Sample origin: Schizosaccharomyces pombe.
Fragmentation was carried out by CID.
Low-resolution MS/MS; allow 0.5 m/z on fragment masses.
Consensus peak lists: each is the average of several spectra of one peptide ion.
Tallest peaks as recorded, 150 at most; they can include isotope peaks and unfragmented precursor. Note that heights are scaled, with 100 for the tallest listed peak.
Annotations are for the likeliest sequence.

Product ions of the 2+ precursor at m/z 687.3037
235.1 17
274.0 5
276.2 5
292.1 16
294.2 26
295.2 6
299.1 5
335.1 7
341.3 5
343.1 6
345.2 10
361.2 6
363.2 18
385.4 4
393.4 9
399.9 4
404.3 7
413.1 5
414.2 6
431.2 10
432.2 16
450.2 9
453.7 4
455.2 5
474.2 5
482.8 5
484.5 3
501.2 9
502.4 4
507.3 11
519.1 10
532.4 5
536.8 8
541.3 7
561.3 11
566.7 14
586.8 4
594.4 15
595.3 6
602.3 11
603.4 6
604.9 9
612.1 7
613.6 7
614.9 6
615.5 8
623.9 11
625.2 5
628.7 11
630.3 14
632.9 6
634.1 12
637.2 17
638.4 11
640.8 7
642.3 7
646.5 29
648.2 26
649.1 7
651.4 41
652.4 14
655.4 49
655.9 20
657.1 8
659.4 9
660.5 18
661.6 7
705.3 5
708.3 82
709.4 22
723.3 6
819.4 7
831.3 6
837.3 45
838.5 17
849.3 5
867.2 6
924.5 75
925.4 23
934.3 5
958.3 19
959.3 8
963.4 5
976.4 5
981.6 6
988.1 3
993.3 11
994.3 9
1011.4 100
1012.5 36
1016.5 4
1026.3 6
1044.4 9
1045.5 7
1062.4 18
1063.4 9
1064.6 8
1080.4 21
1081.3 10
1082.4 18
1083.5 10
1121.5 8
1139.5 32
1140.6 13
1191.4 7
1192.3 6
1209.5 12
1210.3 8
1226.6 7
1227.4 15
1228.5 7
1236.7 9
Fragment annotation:
b2	235.1
b3-H2O	274.0
y2-H2O	276.2
b3	292.1
y2	294.2
a4	335.1
b4-H2O	345.2
b4	363.2
y3	393.4
b5-H2O	432.2
b5	450.2
y4	507.3
b6-H2O	519.1
y5	594.4
y5 M+1	595.3
b7-H2O	648.2
b7-H2O M+1	649.1
y6	651.4
y6 M+1	652.4
b8-H2O	705.3
y7	708.3
y7 M+1	709.4
b8	723.3
y8-H2O	819.4
y8	837.3
b10-H2O	849.3
b10	867.2
y9	924.5
y9 M+1	925.4
b11-H2O	963.4
y10	1011.4
y10 M+1	1012.5
b12-H2O	1062.4
b12	1080.4
b12 M+1	1081.3
y11	1082.4
y11 M+1	1083.5
y12-H2O	1121.5
y12	1139.5
y12 M+1	1140.6
b13-H2O or y13-NH3	1209.5
y13	1226.6
b13	1227.4
b13 M+1	1228.5
Sequence: M(ox)SGASSEGGSNVFK
Assignment confidence: very high
Modified residues: oxidation on M1
Formula: C55H88N16O23S
Theoretical neutral mass: 1372.5929 Da
Taxon: Schizosaccharomyces pombe